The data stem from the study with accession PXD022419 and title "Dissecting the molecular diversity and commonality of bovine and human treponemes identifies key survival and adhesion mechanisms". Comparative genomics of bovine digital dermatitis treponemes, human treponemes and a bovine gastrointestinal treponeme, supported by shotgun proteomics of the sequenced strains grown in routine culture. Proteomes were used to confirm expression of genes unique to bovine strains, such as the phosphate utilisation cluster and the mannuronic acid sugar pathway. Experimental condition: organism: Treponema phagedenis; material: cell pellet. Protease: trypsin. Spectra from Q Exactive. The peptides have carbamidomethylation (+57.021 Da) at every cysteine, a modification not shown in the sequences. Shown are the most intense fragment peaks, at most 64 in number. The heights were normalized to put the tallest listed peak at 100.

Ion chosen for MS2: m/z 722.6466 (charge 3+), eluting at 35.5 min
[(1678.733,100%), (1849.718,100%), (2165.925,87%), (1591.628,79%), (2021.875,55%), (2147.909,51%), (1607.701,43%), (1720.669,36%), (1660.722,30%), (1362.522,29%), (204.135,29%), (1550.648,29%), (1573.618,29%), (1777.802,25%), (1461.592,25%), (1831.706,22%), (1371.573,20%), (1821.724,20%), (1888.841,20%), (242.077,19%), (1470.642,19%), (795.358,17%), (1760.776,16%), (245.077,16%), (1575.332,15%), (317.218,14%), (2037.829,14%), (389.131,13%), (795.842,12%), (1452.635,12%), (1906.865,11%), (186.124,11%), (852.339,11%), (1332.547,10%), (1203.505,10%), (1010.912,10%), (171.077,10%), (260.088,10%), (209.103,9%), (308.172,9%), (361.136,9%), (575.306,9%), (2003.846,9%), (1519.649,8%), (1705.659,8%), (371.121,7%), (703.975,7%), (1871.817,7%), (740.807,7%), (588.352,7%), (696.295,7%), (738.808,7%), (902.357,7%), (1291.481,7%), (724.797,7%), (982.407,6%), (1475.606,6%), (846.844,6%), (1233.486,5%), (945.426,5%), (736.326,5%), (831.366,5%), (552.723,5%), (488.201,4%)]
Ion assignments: 186.124 is y2-H2O, 204.135 is y2, 209.103 is AH internal, 242.077 is b3-H2O, 245.077 is DE internal, 260.088 is b3, 308.172 is VAH internal, 317.218 is y3, 361.136 is a4, 371.121 is b4-H2O, 389.131 is b4, 488.201 is b5, 575.306 is y5, 696.295 is b7, 795.358 is b8, 795.842 is y15-NH3^2+, 831.366 is y16-NH3^2+, 1371.573 is y13, 1452.635 is y14-H2O, 1470.642 is y14, 1573.618 is b16-H2O, 1591.628 is b16, 1607.701 is y15, 1660.722 is y16-H2O, 1678.733 is y16, 1720.669 is b17, 1760.776 is y17-NH3, 1777.802 is y17, 1821.724 is a18, 1831.706 is b18-H2O, 1849.718 is b18, 1888.841 is y18-H2O, 1906.865 is y18, 2003.846 is y19-H2O, 2021.875 is y19, 2165.925 is precursor
Rank 1: GSDEVAHVASVSANNDEEIGK plus a calcium ion in place of two protons (+37.947 Da), site not determined
Estimated confidence: 90%
Measured neutral mass: 2164.918 Da